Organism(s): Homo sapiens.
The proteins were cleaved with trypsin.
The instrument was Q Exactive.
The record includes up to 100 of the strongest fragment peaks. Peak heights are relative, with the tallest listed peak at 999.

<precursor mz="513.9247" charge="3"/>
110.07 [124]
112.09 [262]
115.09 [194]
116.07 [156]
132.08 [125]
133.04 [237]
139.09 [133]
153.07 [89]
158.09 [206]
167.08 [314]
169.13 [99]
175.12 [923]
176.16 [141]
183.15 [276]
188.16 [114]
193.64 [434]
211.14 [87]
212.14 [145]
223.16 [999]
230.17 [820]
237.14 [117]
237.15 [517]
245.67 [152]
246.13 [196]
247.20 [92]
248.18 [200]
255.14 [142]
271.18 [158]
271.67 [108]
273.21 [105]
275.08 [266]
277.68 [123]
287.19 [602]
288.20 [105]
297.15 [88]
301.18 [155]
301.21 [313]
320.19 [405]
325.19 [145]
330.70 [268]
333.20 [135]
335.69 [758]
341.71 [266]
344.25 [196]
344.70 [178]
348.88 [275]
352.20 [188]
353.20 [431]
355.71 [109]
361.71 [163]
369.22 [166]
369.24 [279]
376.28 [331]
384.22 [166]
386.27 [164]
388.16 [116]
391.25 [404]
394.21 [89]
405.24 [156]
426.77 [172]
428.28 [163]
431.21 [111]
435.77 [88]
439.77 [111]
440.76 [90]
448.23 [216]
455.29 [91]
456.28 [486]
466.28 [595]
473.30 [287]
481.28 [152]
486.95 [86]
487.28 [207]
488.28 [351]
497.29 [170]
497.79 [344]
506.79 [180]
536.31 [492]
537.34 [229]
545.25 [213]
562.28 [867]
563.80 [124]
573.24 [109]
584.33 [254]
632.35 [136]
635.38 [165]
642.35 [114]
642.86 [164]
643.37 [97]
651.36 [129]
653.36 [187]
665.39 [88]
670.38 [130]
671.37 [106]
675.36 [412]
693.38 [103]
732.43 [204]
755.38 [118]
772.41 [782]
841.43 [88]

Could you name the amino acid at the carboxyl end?
Arginine (R)

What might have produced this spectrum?
1. [TMT6plex]-RSQS[Phospho]PINC[Carbamidomethyl]IR	very strong

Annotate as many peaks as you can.
m/z 112.09: Imm-R-NH3
m/z 133.04: Imm-C(cam)
m/z 158.09: y1-NH3
m/z 175.12: y1
m/z 193.64: b1++
m/z 230.17: tag ion
m/z 237.15: b2++
m/z 271.18: y2-NH3
m/z 288.20: y2
m/z 301.18: b3++
m/z 325.19: PIN internal
m/z 335.69: b4-H3PO4++
m/z 384.22: b5-H3PO4++
m/z 386.27: b1
m/z 388.16: INC[Carbamidomethyl] internal
m/z 431.21: y3-NH3
m/z 440.76: b6-H3PO4++
m/z 448.23: y3
m/z 455.29: b2-H2O
m/z 456.28: b2-NH3
m/z 473.30: b2
m/z 497.79: b7-H3PO4++
m/z 545.25: y4-NH3
m/z 562.28: y4
m/z 584.33: b3-NH3
m/z 670.38: b4-H3PO4
m/z 675.36: y5
m/z 755.38: y6-NH3
m/z 772.41: y6
m/z 841.43: y7-H3PO4

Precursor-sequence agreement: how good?
theoretical_mz=513.9270; error=-4.5 ppm.

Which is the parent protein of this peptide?
PPP2R1A-PPP2R2A-interacting phosphatase regulator 1 (PABIR1, Q96E09), residues 186 to 195.

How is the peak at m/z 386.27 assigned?
The signal at m/z 386.27 is annotated b1: the first residue (R), charge 1+.

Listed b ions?
b1, b2 and b3.